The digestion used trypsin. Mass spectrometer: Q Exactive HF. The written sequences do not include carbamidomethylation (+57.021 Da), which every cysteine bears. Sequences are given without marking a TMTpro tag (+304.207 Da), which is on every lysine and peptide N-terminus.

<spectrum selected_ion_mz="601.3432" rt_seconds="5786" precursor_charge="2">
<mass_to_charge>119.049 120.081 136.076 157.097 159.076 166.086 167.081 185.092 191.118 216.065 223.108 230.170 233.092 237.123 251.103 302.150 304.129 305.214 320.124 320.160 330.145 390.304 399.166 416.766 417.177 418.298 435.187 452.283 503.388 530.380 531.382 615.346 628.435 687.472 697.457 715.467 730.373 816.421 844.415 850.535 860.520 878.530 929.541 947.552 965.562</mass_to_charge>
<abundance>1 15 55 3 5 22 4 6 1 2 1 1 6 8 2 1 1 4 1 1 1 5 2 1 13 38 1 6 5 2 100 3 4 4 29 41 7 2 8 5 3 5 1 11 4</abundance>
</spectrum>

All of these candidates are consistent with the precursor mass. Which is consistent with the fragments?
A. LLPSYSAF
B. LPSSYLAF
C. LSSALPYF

Final answer: A, LLPSYSAF.

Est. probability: 0.99
What each peak is: imm. F = 120.081, imm. Y = 136.076, int(PS-CO) = 157.097, int(SA) = 159.076, y1 = 166.086, int(PS-H2O) = 167.081, int(PS) = 185.092, int(SY-CO) = 223.108, int(SY-H2O) = 233.092, y2 = 237.123, int(SY) = 251.103, whole tag = 305.214, a1 = 390.304, b1 = 418.298, int(PSYS) = 435.187, a2 = 503.388, b2 = 531.382, b3 = 628.435, a4 = 687.472, b4-H2O = 697.457, b4 = 715.467, a5 = 850.535, b5-H2O = 860.520, b5 = 878.530, b6-H2O = 947.552, b6 = 965.562